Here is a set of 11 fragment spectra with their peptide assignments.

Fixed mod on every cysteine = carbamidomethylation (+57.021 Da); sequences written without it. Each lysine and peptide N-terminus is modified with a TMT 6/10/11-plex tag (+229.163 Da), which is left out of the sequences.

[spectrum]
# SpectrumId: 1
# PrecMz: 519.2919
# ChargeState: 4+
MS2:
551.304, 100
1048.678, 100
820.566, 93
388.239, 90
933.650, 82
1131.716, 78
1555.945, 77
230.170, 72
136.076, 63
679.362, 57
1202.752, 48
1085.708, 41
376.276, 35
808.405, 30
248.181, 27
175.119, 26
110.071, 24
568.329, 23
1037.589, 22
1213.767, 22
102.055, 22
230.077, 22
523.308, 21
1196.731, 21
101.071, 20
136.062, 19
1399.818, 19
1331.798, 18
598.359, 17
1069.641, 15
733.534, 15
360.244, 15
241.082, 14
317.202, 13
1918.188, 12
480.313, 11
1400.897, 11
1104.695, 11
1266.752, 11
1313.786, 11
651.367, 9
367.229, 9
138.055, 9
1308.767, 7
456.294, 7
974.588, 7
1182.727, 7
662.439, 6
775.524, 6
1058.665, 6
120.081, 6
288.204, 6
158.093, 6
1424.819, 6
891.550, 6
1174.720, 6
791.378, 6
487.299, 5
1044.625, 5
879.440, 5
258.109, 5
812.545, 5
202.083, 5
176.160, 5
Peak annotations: 376.276 y1 +K | 733.534 y2 +K | 820.566 y3 +S | 933.650 y4 +I | 1048.678 y5 +D | 598.359 y6++ +M(+15.99) | 1266.752 y7 +A | 317.202 b1 +S | 388.239 b2 +A | 551.304 b3 +Y | 679.362 b4 +Q | 808.405 b5 +E | 879.440 b6 +A | 1131.716 y6-CH4SO | 1202.752 y7-CH4SO | 1331.798 y8-CH4SO | 791.378 b5-NH3 | 360.244 a2 | 523.308 a3 | 651.367 a4 | 258.109 int QE | 101.071 Q immonium | 102.055 E immonium | 136.076 Y immonium | 230.170 cleaved tag
Ranking:
1. SAYQEAM(+15.99)DISKK (prob. 0.99)

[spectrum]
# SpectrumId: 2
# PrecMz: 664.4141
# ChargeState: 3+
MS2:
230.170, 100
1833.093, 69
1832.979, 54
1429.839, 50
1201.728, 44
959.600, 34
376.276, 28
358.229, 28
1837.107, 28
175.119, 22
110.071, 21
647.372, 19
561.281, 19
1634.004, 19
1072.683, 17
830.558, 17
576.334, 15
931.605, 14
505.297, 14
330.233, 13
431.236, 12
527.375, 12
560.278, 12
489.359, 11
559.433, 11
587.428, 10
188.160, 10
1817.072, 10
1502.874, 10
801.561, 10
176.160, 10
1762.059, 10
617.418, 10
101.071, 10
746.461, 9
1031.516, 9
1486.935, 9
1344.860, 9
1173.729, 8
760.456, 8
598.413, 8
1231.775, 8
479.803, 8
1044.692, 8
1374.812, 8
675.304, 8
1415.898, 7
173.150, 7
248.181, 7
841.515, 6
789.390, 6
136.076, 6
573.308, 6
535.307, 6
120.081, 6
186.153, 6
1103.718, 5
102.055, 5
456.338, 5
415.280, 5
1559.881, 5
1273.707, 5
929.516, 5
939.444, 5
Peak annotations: 376.276 y1 +K | 489.359 y2 +L | 617.418 y3 +Q | 746.461 y4 +E | 1103.718 y5 +K | 1231.775 y6 +Q | 1344.860 y7 +I | 1415.898 y8 +A | 1486.935 y9 +A | 1634.004 y10 +F | 358.229 b1 +Q | 505.297 b2 +F | 576.334 b3 +A | 647.372 b4 +A | 760.456 b5 +I | 1374.812 b8 +QKE | 1502.874 b9 +Q | 330.233 a1 | 101.071 Q immonium | 102.055 E immonium | 120.081 F immonium | 230.170 cleaved tag
Ranking:
1. QFAAIQKEQLK (prob. 0.99)

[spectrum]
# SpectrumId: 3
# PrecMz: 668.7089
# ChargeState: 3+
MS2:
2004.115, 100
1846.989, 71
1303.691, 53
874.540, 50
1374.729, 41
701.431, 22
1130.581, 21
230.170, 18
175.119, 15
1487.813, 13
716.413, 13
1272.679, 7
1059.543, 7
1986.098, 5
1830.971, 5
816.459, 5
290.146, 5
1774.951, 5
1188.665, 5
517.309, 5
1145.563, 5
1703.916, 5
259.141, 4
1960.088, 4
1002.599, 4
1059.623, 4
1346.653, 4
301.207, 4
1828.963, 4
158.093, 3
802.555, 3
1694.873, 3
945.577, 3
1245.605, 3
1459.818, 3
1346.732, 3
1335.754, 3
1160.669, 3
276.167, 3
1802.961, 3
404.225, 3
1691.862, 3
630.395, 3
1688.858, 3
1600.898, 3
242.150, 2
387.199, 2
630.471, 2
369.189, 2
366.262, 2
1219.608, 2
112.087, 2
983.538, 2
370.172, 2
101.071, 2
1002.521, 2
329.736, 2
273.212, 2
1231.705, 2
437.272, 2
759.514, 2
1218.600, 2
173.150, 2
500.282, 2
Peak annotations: 175.119 y1 +R | 276.167 y2 +T | 404.225 y3 +Q | 517.309 y4 +L | 630.395 y5 +I | 701.431 y6 +A | 816.459 y7 +D | 1002.521 y9 +GE | 1059.543 y10 +G | 1130.581 y11 +A | 1245.605 y12 +D | 1346.653 y13 +T | 1703.916 y14 +K | 301.207 b1 +A | 329.736 b2++ +K | 759.514 b3 +T | 874.540 b4 +D | 945.577 b5 +A | 1002.599 b6 +G | 1059.623 b7 +G | 1188.665 b8 +E | 1303.691 b9 +D | 1374.729 b10 +A | 1487.813 b11 +I | 1600.898 b12 +L | 158.093 y1-NH3 | 259.141 y2-NH3 | 387.199 y3-NH3 | 500.282 y4-NH3 | 273.212 a1 | 630.471 a2 | 1160.669 a8 | 1346.732 a10 | 1459.818 a11 | 2004.115 precursor | 242.150 int LQ | 101.071 Q immonium | 112.087 R-NH3 immonium | 230.170 cleaved tag
Ranking:
1. AKTDAGGEDAILQTR (prob. 0.99)

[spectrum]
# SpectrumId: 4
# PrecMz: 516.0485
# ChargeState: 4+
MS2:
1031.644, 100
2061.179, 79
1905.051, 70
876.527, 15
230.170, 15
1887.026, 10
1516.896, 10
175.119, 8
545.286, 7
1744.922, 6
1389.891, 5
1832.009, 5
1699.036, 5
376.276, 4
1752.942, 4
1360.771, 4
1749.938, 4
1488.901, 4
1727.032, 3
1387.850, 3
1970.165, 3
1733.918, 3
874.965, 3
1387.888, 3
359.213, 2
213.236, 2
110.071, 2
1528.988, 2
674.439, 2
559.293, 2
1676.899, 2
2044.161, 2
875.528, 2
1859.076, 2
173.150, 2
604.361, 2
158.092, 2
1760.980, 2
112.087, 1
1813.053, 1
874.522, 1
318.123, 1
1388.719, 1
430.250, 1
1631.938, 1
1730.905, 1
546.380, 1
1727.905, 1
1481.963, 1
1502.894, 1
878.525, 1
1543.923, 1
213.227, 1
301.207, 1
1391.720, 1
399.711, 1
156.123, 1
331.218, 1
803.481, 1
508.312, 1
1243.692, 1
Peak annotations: 175.119 y1 +R | 545.286 y4 +PLC | 1502.894 y8 | 1631.938 y9 +E | 1760.980 y10 +E | 301.207 b1 +A | 430.250 b2 +E | 559.293 b3 +E | 1387.850 b6 +NKK | 1516.896 b7 +E | 1727.032 b9 +PL | 158.092 y1-NH3 | 318.123 y2-NH3 | 1488.901 a7 | 1699.036 a9 | 2061.179 precursor | 112.087 R-NH3 immonium | 230.170 cleaved tag
Ranking:
1. AEENKKEPLCR (prob. 0.90)

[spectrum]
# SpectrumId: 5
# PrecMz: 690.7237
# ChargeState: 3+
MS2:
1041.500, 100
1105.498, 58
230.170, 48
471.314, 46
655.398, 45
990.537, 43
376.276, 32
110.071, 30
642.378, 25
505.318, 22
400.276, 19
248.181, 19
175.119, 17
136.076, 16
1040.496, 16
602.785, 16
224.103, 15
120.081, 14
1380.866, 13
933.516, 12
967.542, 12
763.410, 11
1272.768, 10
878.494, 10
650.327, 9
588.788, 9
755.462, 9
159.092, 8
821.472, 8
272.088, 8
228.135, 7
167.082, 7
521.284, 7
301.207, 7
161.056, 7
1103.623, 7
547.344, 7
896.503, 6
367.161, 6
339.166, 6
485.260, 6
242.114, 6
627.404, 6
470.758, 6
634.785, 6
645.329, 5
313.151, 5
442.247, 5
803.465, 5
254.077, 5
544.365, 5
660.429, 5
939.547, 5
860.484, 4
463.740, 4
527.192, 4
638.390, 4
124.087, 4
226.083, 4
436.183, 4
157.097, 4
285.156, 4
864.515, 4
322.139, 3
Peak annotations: 175.119 y1 +R | 521.284 y4 +QFA | 650.327 y5 +E | 763.410 y6 +L | 933.516 y8 +GL | 990.537 y9 +G | 1103.623 y10 +I | 301.207 b1 +A | 400.276 b2 +V | 471.314 b3 +A | 655.398 b5 +PS | 896.503 b8 +PSG | 967.542 b9 +A | 821.472 b7-H2O | 878.494 b8-H2O | 627.404 a5 | 939.547 a9 | 224.103 int PSG-H2O | 228.135 int IGG | 242.114 int PSG | 313.151 int PSGA | 120.081 F immonium | 230.170 cleaved tag
Ranking:
1. AVAPSPSGAIGGLLEQFAR (prob. 0.99)

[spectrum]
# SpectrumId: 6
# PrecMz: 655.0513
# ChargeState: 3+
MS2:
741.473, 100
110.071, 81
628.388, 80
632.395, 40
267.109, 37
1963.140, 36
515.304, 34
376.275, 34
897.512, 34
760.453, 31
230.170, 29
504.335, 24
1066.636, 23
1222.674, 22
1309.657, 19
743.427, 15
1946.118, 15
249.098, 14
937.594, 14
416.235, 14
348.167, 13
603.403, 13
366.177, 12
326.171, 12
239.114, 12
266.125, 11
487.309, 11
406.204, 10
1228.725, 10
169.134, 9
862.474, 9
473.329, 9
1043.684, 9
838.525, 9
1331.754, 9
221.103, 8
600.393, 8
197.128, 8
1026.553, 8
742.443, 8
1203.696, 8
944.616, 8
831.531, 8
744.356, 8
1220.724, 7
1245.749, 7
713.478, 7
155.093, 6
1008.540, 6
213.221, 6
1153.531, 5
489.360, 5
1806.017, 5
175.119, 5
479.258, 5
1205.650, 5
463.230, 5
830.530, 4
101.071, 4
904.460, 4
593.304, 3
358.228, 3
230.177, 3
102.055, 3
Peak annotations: 376.275 y1 +K | 504.335 y2 +Q | 632.395 y3 +Q | 760.453 y4 +Q | 897.512 y5 +H | 1026.553 y6 +E | 1222.674 y8 +PV | 416.235 b2 +GE | 515.304 b3 +V | 628.388 b4 +L | 741.473 b5 +L | 838.525 b6 +P | 937.594 b7 +V | 1066.636 b8 +E | 1203.696 b9 +H | 1331.754 b10 +Q | 742.443 y4-H2O | 743.427 y4-NH3 | 1008.540 y6-H2O | 1205.650 y8-NH3 | 487.309 a3 | 600.393 a4 | 713.478 a5 | 1963.140 precursor | 169.134 int PV-CO | 197.128 int PV | 239.114 int EH-CO | 249.098 int EH-H2O | 266.125 int HQ | 267.109 int EH | 326.171 int PVE | 348.167 int VEH-H2O | 366.177 int VEH | 463.230 int PVEH | 101.071 Q immonium | 102.055 E immonium | 110.071 H immonium | 230.170 cleaved tag
Ranking:
1. GEVLLPVEHQQQK (prob. 0.99)

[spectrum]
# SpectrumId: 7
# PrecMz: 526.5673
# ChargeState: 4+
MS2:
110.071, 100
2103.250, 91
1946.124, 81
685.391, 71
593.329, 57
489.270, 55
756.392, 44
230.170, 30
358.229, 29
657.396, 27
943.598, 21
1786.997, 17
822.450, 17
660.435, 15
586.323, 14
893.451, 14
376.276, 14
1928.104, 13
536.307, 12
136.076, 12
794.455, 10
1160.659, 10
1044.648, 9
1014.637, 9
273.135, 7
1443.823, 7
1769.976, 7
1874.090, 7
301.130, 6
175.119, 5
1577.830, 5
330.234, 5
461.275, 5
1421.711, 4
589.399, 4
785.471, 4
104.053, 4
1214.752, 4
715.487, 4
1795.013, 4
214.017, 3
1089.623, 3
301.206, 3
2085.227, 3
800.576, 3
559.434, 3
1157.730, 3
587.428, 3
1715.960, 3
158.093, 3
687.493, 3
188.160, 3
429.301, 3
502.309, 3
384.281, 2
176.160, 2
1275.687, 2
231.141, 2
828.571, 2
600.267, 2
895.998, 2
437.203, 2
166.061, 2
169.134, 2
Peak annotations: 175.119 y1 +R | 489.270 y5 | 586.323 y6 +P | 1160.659 y12 | 587.428 b1 +K | 943.598 b4 +VWA | 158.093 y1-NH3 | 559.434 a1 | 136.076 Y immonium | 230.170 cleaved tag
Ranking:
1. KVWALLYAGGPSGVAR (prob. 0.90)

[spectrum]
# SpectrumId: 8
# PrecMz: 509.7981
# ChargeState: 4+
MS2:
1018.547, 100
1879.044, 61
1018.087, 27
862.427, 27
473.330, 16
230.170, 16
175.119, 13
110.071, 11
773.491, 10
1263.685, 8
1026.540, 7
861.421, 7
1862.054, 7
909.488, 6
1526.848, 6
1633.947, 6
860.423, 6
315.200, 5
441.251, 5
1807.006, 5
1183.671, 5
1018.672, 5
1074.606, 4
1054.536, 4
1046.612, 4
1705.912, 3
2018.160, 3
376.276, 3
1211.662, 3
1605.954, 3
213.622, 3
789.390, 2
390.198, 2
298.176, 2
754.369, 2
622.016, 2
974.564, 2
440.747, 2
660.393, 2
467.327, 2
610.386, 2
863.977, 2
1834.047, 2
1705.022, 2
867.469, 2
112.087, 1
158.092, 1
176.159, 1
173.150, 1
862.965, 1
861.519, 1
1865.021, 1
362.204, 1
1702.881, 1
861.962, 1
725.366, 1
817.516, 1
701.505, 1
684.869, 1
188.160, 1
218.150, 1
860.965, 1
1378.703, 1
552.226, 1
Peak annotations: 175.119 y1 +R | 1263.685 y11 | 1378.703 y12 +D | 773.491 b3 +AKD | 974.564 b6 +GSG | 1633.947 b11 | 1862.054 b13 +VE | 158.092 y1-NH3 | 1605.954 a11 | 112.087 R-NH3 immonium | 230.170 cleaved tag
Ranking:
1. AKDGSGTGGSKVER (prob. 0.90)

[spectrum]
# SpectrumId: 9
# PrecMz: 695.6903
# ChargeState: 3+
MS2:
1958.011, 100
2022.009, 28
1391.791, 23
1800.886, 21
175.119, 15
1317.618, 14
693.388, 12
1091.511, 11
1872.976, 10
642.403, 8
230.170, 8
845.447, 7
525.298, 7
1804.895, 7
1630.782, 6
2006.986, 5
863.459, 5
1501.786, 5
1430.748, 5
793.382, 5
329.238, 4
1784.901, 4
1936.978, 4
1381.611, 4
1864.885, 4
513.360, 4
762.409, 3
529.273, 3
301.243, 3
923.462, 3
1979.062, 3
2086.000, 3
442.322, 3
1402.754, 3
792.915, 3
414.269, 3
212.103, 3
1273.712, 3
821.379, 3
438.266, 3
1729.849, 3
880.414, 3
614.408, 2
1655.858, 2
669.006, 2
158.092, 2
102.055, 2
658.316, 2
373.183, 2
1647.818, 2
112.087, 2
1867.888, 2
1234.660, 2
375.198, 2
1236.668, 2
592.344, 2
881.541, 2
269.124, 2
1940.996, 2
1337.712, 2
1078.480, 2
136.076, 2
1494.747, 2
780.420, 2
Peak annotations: 175.119 y1 +R | 793.382 y7 | 880.414 y8 +S | 1091.511 y10 +PN | 438.266 b2 +AH | 525.298 b3 +S | 693.388 b5 +PA | 780.420 b6 +S | 158.092 y1-NH3 | 1630.782 y16-NH3 | 762.409 b6-H2O | 863.459 b7-H2O | 102.055 E immonium | 112.087 R-NH3 immonium | 230.170 cleaved tag
Ranking:
1. AHSPASTLPNSPGSTFER (prob. 0.90)

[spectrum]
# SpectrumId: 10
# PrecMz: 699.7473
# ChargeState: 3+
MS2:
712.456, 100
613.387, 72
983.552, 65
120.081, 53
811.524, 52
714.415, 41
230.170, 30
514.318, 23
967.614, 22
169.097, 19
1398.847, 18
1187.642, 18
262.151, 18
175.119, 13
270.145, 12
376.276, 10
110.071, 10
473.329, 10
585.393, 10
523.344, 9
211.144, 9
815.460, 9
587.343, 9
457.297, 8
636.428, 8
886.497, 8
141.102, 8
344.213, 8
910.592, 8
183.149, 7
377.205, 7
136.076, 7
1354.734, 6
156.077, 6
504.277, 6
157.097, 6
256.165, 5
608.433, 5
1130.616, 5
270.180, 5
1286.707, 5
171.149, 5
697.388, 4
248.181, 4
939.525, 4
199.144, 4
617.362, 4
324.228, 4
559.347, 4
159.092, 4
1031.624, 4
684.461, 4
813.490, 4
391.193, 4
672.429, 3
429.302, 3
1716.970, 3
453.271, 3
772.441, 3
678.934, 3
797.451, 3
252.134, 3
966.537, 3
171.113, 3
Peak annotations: 175.119 y1 +R | 262.151 y2 +S | 391.193 y3 +E | 504.277 y4 +I | 617.362 y5 +I | 714.415 y6 +P | 815.460 y7 +T | 886.497 y8 +A | 983.552 y9 +P | 1130.616 y10 +F | 1187.642 y11 +G | 1286.707 y12 +V | 344.213 b1 +N | 457.297 b2 +I | 514.318 b3 +G | 613.387 b4 +V | 712.456 b5 +V | 811.524 b6 +V | 910.592 b7 +V | 967.614 b8 +G | 697.388 y6-NH3 | 797.451 y7-H2O | 429.302 a2 | 585.393 a4 | 684.461 a5 | 141.102 int PA-CO | 157.097 int GV | 169.097 int PA | 171.113 int IG | 171.149 int VV-CO | 183.149 int PI-CO | 199.144 int VV | 211.144 int PI | 252.134 int PAT-H2O | 256.165 int GVV | 270.145 int PAT | 270.180 int IGV | 324.228 int PII | 453.271 int PIIE | 120.081 F immonium | 230.170 cleaved tag
Ranking:
1. NIGVVVVGFPATPIIESR (prob. 0.99)

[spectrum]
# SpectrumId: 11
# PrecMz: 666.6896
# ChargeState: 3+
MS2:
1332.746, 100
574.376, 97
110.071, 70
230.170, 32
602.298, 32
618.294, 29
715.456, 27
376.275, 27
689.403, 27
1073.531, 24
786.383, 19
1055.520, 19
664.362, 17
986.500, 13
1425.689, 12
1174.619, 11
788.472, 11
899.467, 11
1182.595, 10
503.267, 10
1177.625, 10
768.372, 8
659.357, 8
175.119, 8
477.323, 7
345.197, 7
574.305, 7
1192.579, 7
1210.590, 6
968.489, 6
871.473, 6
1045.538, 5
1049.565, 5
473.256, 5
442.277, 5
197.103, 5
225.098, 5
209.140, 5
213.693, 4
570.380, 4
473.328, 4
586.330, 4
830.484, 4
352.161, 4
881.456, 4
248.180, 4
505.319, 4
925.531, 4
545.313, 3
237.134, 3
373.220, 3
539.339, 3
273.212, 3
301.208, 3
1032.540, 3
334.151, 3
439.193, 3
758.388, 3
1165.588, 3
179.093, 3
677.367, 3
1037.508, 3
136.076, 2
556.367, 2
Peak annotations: 376.275 y1 +K | 477.323 y2 +T | 574.376 y3 +P | 689.403 y4 +D | 788.472 y5 +V | 925.531 y6 +H | 345.197 b1 +D | 473.256 b2 +Q | 602.298 b3 +E | 786.383 b5 +PS | 899.467 b6 +L | 986.500 b7 +S | 1073.531 b8 +S | 1210.590 b9 +H | 556.367 y3-H2O | 768.372 b5-H2O | 881.456 b6-H2O | 968.489 b7-H2O | 1055.520 b8-H2O | 1192.579 b9-H2O | 574.305 a3 | 758.388 a5 | 871.473 a6 | 1045.538 a8 | 1182.595 a9 | 197.103 int SH-CO | 209.140 int HV-CO | 225.098 int SH | 237.134 int HV | 352.161 int HVD | 439.193 int SHVD | 110.071 H immonium | 230.170 cleaved tag
Ranking:
1. DQEPSLSSHVDPTK (prob. 0.99)

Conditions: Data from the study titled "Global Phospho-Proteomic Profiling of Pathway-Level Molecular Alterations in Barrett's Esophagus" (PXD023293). Species sampled: Homo sapiens. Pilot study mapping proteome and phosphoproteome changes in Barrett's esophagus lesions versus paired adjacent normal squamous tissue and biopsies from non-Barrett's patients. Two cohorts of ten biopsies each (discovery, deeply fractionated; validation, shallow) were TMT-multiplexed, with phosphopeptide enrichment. The digesting enzyme was trypsin. Instrument = Q Exactive HF-X. Note that fragments of known charge are reported as if singly charged.